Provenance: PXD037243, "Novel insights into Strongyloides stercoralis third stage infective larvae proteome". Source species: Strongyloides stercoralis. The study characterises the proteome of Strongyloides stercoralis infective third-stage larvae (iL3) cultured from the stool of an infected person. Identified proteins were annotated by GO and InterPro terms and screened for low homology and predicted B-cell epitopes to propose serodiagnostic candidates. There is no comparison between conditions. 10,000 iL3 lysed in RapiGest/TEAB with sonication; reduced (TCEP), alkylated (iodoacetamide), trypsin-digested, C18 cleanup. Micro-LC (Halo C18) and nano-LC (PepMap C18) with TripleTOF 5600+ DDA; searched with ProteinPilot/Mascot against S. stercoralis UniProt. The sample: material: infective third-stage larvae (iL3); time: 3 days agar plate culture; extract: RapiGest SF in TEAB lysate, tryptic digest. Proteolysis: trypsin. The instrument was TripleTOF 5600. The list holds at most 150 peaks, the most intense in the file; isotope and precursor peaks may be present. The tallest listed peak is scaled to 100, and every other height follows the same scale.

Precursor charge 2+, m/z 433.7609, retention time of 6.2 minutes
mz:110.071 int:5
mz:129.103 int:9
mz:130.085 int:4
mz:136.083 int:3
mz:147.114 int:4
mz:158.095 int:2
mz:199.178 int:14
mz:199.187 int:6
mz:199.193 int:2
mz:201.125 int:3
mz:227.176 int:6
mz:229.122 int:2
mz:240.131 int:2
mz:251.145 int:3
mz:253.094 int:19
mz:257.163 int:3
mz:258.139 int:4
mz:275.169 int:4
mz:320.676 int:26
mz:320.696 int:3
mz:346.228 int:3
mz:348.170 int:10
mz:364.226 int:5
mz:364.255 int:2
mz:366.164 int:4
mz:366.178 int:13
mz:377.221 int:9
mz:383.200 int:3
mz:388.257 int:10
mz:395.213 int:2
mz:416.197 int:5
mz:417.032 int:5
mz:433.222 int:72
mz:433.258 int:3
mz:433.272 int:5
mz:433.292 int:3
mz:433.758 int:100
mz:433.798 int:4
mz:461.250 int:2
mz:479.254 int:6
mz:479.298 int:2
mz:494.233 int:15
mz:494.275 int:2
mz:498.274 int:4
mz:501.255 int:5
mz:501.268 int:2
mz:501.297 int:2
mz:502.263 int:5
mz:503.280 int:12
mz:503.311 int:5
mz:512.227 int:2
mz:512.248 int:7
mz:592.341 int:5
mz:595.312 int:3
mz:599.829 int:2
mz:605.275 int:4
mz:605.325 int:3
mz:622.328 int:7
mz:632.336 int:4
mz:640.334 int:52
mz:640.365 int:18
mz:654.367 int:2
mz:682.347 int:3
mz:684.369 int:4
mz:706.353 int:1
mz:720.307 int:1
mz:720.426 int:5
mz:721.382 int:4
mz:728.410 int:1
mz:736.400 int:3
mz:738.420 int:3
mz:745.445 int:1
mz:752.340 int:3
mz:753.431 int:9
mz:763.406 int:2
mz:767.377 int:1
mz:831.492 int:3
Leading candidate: LIHDLQK
Probability: 0.99
Elemental formula: C39H67N11O11
Error: +5.9 ppm
Intensity explained: 57%
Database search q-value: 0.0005
Protein's organism: Strongyloides stercoralis
Residues whose order the peaks leave open: none
Peak assignments:
ion	m/z
p^2+	433.758
y5	640.334
y5^2+	320.676
int(HD)	253.094
int(HDLQ)	494.233
a2	199.178
int(IHD)	366.178
y4	503.280
y3	388.257
y6	753.431
y6^2+	377.221
y1-H2O	129.103
y5-H2O	622.328
b2	227.176
b4	479.254
immonium H	110.071
b5	592.341
y2	275.169
y1	147.114
y1-NH3	130.085
y2-NH3	258.139
b3-H2O	346.228
y6-NH3	736.400
b4^2+	240.131
b4-H2O	461.250